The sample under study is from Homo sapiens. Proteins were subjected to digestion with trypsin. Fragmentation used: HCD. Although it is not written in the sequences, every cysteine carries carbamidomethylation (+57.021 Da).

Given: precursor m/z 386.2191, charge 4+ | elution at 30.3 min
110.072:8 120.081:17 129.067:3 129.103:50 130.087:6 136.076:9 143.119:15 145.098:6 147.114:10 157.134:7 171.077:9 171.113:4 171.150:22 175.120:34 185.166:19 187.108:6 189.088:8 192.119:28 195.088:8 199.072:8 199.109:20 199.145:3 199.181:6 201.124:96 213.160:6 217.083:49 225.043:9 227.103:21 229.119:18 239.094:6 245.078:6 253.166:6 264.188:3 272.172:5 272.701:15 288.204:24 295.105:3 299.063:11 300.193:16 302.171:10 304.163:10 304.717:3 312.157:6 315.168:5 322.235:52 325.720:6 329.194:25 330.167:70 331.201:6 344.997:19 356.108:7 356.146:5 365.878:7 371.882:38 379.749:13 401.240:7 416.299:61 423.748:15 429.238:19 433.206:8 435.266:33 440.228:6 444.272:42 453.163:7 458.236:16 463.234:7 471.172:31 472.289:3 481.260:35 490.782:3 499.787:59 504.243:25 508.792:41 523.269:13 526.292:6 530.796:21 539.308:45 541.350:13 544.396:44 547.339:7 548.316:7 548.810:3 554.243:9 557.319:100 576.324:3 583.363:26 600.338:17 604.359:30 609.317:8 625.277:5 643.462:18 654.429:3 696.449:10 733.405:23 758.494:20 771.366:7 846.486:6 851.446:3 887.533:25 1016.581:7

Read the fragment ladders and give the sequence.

The precursor ion at m/z 386.2191 carries charge 4+, so its neutral mass is 1540.847 Da.

y-ion ladder, read starting at the C-terminus, from H2O plus a proton (19.018):
y1 175.120: +156.102 = R
y2 288.204: +113.084 = L/I
y3 416.299: +128.095 = K
y4 544.396: +128.097 = K
y5 643.462: +99.066 = V
y6 758.494: +115.032 = D
y7 887.533: +129.039 = E
y8 1016.581: +129.048 = E
Between the last y ion and the whole peptide (MH+): 525.27 = residues not identified by this step

b ladder from the N-terminus, baseline proton = 1.007:
b2 217.083: +216.076 = a gap, perhaps D + T, or E + S
b3 330.167: +113.084 = L/I
b4 429.238: +99.071 = V
b5 526.292: +97.054 = P

From these steps alone: (216.076 Da)LVPEEDVKKLR. L = Leu or Ile.

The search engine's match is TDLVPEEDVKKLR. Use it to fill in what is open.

216.076 Da is TD, whose residues add up to 216.075.
Its calculated mass is 1540.846 Da, and the precursor gives 1540.847.

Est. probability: 0.99
Peak assignments: 175.120 y1+, 288.204 y2+, 416.299 y3+, 544.396 y4+, 272.701 y4++, 643.462 y5+, 322.235 y5++, 758.494 y6+, 379.749 y6++, 887.533 y7+, 444.272 y7++, 1016.581 y8+, 508.792 y8++, 557.319 y9++, 371.882 y9+++, 217.083 b2+, 330.167 b3+, 429.238 b4+, 526.292 b5+, 264.188 y4-NH3++, 435.266 y7-H2O++, 499.787 y8-H2O++, 548.316 y9-H2O++, 548.810 y9-NH3++, 199.072 b2-H2O+, 312.157 b3-H2O+, 189.088 a2+, 302.171 a3+, 401.240 a4+, 185.166 internal-LV-CO, 199.109 internal-PE-CO, 201.124 internal-DL-CO, 213.160 internal-LV, 227.103 internal-PE, 229.119 internal-DL, 245.078 internal-ED, 356.146 internal-PEE, 471.172 internal-PEED